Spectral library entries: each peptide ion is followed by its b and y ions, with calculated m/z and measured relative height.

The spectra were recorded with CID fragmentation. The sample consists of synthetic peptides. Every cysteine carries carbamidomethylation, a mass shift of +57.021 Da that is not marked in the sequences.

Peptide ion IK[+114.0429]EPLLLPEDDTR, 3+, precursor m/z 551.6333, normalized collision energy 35
276.167 90 y2+
366.662 899 y6++
391.194 30 y3+
404.750 160 b6++
423.204 180 y7++
461.292 999 b7++
479.746 30 y8++
506.221 30 y4+
509.818 30 b8++
574.340 10 b9++
635.263 30 y5+
689.367 20 b11++
695.409 50 b5+
732.316 759 y6+
808.493 350 b6+
845.400 30 y7+
921.577 330 b7+

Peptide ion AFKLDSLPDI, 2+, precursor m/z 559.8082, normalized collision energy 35
219.113 20 b2+
247.129 30 y2+
344.182 759 y3+
347.208 30 b3+
436.747 40 b8++
457.266 70 y4+
460.292 40 b4+
494.261 190 b9++
524.290 30 y9++
544.298 100 y5+
575.319 110 b5+
659.325 30 y6+
662.351 70 b6+
772.409 100 y7+
775.435 999 b7+
872.488 20 b8+
900.504 140 y8+
987.515 90 b9+

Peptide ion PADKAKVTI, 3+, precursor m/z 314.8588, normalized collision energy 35
132.102 154 y1+
169.097 31 b2+
233.150 61 y2+
242.132 31 b5++
266.179 61 y5++
284.124 123 b3+
306.179 31 b6++
330.226 123 y6++
355.713 77 b7++
387.740 31 y7++
406.237 999 b8++
412.219 61 b4+
423.258 184 y8++
460.313 31 y4+
531.350 31 y5+

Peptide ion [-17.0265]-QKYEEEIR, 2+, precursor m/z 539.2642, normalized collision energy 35
175.119 240 y1+
240.134 350 b2+
266.624 80 b4++
288.203 689 y2+
331.145 20 b5++
338.169 10 y5++
395.666 20 b6++
403.198 260 b3+
417.246 549 y3+
419.701 90 y6++
452.208 100 b7++
483.748 90 y7++
532.240 260 b4+
546.288 440 y4+
661.283 160 b5+
675.331 629 y5+
790.325 220 b6+
838.394 999 y6+
903.409 100 b7+

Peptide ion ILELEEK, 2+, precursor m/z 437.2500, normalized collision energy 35
147.113 20 y1+
227.175 310 b2+
276.155 50 y2+
324.166 10 y5++
356.218 60 b3+
380.708 30 y6++
405.198 60 y3+
469.302 20 b4+
518.282 130 y4+
598.345 40 b5+
647.325 999 y5+
727.387 30 b6+
760.409 150 y6+